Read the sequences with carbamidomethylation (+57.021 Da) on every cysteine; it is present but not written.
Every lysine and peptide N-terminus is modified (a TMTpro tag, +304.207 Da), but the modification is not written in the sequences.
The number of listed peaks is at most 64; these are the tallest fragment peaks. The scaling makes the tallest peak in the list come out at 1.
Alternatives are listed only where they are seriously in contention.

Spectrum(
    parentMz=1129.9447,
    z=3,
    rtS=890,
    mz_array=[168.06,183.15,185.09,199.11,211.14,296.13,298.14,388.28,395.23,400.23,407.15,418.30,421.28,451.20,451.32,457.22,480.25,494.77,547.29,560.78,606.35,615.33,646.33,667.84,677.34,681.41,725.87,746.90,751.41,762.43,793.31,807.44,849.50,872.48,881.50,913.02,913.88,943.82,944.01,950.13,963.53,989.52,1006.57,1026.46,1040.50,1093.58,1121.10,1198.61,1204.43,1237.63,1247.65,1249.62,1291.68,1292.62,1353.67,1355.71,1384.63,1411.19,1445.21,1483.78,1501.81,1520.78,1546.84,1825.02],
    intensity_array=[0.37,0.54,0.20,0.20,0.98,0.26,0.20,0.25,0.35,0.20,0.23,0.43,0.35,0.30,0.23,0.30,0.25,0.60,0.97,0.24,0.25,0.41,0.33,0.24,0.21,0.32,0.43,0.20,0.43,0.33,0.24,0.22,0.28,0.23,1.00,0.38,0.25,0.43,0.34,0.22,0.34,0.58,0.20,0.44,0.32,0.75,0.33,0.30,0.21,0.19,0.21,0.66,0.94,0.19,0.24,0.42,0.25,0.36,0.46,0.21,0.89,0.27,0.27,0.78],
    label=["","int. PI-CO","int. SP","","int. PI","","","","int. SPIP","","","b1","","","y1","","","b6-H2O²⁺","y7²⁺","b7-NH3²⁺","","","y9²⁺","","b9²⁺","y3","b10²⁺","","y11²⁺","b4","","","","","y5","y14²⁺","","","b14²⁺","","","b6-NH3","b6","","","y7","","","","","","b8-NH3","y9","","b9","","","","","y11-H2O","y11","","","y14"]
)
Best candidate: LTQDSR(cit)MESPIPILPLPTPDAETEK (75%)

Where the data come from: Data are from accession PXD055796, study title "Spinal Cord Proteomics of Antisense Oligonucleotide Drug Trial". This one is from Homo sapiens. Sample details: run type: fraction series; material: spinal cord tissue; extract: high-pH reversed-phase peptide fraction; fraction: 87. Proteins were subjected to digestion with trypsin. Peptides were fragmented with HCD and the spectra were recorded on Orbitrap Astral.